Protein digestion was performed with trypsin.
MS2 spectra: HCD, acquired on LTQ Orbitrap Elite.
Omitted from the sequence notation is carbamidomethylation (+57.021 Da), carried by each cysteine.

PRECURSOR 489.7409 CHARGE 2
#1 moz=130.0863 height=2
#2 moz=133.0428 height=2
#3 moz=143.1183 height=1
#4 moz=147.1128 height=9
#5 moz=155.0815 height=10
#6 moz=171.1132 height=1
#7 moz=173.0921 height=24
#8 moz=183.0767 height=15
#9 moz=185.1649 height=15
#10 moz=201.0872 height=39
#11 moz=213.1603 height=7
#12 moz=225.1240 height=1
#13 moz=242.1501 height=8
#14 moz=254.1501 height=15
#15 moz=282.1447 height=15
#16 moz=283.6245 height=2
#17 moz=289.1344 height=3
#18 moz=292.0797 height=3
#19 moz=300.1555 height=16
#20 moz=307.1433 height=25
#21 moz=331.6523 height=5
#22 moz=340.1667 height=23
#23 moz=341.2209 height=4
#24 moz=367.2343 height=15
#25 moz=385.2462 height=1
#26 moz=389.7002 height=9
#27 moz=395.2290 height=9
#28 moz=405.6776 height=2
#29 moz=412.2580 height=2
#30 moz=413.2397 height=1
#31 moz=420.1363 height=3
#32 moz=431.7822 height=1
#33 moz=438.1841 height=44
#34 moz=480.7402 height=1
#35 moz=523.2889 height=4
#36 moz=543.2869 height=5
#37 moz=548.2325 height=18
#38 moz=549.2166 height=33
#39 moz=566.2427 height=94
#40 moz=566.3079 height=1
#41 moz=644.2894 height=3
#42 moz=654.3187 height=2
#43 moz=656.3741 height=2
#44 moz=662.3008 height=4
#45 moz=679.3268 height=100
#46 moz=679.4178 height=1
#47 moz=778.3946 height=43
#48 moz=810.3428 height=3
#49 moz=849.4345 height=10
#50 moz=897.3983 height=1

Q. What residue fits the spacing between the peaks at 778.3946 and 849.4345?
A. Peak-to-peak difference 71.0399; matches alanine (A), residue mass 71.0371.

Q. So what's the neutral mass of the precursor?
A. The calculation (m/z − 1.00728) × 2 returns 977.467 Da.

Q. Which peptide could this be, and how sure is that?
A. EAVIQMCK
Conf.: 99%
Not ruled out: none close

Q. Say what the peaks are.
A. 130.0863 y1-NH3, 133.0428 immonium C(cam), 143.1183 int AV-CO, 147.1128 y1, 171.1132 int AV, 173.0921 a2, 183.0767 b2-H2O, 185.1649 int VI-CO, 201.0872 b2, 213.1603 int VI, 242.1501 int IQ, 282.1447 b3-H2O, 283.6245 y4++, 289.1344 y2-H2O, 292.0797 int MC, 300.1555 b3, 307.1433 y2, 331.6523 y5-NH3++, 340.1667 y5++, 341.2209 int VIQ, 385.2462 a4, 389.7002 y6++, 395.2290 b4-H2O, 412.2580 int AVIQ, 413.2397 b4, 420.1363 int QMC, 438.1841 y3, 480.7402 p-H2O++, 523.2889 b5-H2O, 548.2325 y4-H2O, 549.2166 y4-NH3, 566.2427 y4, 662.3008 y5-NH3, 679.3268 y5, 778.3946 y6, 849.4345 y7

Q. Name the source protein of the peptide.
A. Elongator complex protein 1 (elp1, O59704), residues 1022 to 1029.